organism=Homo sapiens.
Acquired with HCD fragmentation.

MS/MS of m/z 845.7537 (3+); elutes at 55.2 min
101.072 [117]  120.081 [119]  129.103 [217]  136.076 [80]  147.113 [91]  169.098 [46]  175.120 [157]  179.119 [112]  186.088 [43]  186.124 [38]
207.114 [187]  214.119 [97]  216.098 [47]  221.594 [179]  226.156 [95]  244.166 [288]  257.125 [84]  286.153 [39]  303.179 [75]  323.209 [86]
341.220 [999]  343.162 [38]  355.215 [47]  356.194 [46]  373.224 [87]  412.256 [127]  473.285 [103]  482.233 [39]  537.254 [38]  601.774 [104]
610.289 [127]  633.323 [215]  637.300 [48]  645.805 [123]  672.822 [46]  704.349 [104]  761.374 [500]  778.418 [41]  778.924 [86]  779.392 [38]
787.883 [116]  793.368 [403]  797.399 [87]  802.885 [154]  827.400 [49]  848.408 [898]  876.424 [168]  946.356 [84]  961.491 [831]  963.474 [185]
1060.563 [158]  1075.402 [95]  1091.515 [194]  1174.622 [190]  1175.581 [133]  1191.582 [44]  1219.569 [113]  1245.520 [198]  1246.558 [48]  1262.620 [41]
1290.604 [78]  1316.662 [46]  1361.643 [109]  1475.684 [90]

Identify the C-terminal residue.
It is arginine (R).

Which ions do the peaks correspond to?
imm(Q) 101.072, imm(F) 120.081, y1 175.120, internal-AN 186.088, internal-NV-CO 186.124, internal-NV 214.119, internal-SQ 216.098, internal-QQ 257.125, y2-NH3 286.153, y2 303.179, internal-AANV 356.194, y4 473.285, b8++ 482.233, b9-H2O++ 537.254, b10-NH3++ 601.774, b10++ 610.289, y5 633.323, b11-NH3++ 637.300, b11++ 645.805, b12-NH3++ 672.822, y6 704.349, y7 761.374, b14++ 787.883, y8 848.408, b7 876.424, y9 961.491, y10 1060.563, b9 1091.515, y11 1174.622, a10 1191.582, b10 1219.569, a11 1262.620, b11 1290.604, y13 1316.662, b12 1361.643, b13 1475.684

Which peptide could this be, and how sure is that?
FRELSENSQQAANVLSGAC(+57.02)GLQR, probability 99%

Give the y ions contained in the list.
y1, y2, y4, y5, y6, y7, y8, y9, y10, y11 and y13.